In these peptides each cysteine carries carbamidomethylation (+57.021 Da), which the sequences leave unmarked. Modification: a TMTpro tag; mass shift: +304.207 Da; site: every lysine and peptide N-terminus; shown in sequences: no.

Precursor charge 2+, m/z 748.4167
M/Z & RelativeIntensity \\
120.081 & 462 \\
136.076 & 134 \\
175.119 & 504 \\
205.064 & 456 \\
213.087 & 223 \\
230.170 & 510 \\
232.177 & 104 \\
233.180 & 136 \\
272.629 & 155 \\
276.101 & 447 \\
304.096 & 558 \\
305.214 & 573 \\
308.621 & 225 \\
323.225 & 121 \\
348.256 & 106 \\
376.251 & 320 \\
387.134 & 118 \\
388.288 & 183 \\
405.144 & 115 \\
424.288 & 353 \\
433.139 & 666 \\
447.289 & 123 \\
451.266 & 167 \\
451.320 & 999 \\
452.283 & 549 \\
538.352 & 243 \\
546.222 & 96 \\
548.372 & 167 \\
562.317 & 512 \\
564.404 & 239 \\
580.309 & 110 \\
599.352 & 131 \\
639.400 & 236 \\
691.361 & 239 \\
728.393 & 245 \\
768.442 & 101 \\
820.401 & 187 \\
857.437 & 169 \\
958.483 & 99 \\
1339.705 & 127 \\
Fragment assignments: {"451.320": "y1 +K", "538.352": "y2 +S", "639.400": "y3 +T", "768.442": "y4 +E", "452.283": "b1 +F", "599.352": "b2 +F", "728.393": "b3 +E", "857.437": "b4 +E", "958.483": "b5 +T", "424.288": "a1", "120.081": "immonium F", "305.214": "whole tag"}
Shortlist:
#1 FFEETSK (0.99)
Modified residues: only the fixed ones; Calculated mass: 1494.8215 Da; Mass error: -1.8 ppm; Share of listed intensity explained: 37%; Bond coverage: 6 of 6; From protein: Protein Shroom2 (Shroom2, Q7TP36); Organism: Rattus norvegicus; Precursor neutral mass: 1494.819 Da

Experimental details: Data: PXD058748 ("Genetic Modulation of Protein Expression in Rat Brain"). In terms of species, the sample is from Rattus norvegicus. Sample details: material: whole brain. Digestion of the proteins employed trypsin. Fragmentation was carried out by HCD, with Orbitrap Fusion as the instrument.